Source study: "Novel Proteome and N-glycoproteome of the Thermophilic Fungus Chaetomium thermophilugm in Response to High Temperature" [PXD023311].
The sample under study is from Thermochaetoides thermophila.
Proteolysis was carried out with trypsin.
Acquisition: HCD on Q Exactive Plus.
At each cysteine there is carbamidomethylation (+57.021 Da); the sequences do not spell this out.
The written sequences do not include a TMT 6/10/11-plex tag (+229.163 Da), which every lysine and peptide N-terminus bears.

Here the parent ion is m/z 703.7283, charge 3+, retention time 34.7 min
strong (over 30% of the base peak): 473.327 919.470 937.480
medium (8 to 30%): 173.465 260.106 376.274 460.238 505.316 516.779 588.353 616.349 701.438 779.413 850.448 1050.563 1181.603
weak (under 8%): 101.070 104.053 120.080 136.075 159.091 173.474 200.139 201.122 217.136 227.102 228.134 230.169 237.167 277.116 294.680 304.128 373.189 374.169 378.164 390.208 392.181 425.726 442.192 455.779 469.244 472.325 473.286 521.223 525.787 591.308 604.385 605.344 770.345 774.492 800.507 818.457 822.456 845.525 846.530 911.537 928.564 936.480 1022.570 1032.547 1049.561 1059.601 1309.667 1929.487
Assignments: y1 +K (376.274), y2 +P (473.327), y2++ (237.167), y3 +D (588.353), y3++ (294.680), y4 +L (701.438), y5 +V (800.507), y6 +Q (928.564), y7 +M (1059.601), b4 (616.349), b5 +Y (779.413), b6 +A (850.448), b7 +S (937.480), b8 +L (1050.563), b9 +M (1181.603), b10 +Q (1309.667), y6-NH3 (911.537), y6-H2O++ (455.779), b7-H2O (919.470), b8-H2O (1032.547), a6 (822.456), a8 (1022.570), int. QV-CO (200.139), int. SL (201.122), int. QV (228.134), int. MQ (260.106), int. LMQ (373.189), imm(Q) (101.070), imm(M) (104.053), imm(Y) (136.075), whole tag (230.169)
Match: LGSEYASLMQVLDPK
Assignment confidence: 99%
Mods: only the fixed ones; Chemical formula: C89[13C]8H159N19[15N]2O28S; Intensity explained: 76%; Cleavages seen: 11 of 14; Taxon: Chaetomium thermophilum; Observed mass: 2108.163 Da; Order not fixed by the main ion series: L1-E4